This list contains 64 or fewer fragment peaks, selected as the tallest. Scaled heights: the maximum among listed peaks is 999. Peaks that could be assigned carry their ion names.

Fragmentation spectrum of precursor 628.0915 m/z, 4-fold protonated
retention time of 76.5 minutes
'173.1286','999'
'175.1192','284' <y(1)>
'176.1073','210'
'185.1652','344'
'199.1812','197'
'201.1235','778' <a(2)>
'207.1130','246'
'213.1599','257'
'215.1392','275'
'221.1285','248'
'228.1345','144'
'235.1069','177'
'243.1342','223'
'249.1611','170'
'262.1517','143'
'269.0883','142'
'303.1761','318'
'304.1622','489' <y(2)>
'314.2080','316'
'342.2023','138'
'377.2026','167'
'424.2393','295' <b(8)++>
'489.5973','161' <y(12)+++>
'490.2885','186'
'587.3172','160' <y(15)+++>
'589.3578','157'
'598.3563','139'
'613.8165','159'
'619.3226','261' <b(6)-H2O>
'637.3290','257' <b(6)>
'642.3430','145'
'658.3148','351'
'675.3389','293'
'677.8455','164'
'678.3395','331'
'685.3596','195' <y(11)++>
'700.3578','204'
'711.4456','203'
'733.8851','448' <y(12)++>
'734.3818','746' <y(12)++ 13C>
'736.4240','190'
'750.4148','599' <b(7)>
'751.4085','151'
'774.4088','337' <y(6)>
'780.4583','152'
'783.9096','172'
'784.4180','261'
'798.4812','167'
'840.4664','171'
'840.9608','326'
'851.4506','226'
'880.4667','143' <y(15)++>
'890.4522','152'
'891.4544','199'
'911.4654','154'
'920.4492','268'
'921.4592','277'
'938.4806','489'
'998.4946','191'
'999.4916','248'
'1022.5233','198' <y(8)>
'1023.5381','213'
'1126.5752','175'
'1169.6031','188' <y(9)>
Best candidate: DLGHTIIPPVPSLFTFNIKDER
Match confidence: probable
Monoisotopic mass: 2508.3377 Da
Error: -0.3 ppm
Measured neutral mass: 2508.337 Da
Residues whose order the peaks leave open: D1-I6, P9-V10, S12-L13, T15-F16, N17-D20

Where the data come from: The origin of the sample is Maribacter sp. MAR_2009_72. Recorded for this sample: strain: MAR_2009_72 (DSM 29384); material: cells; medium: HaHa_100V with 0.3 g/L casamino acids; treatment: galactose; dose: 2 g/L; time: harvest at OD600 0.25. Proteins were digested with trypsin. The mass spectrometer used was Q Exactive HF, with HCD as the fragmentation method.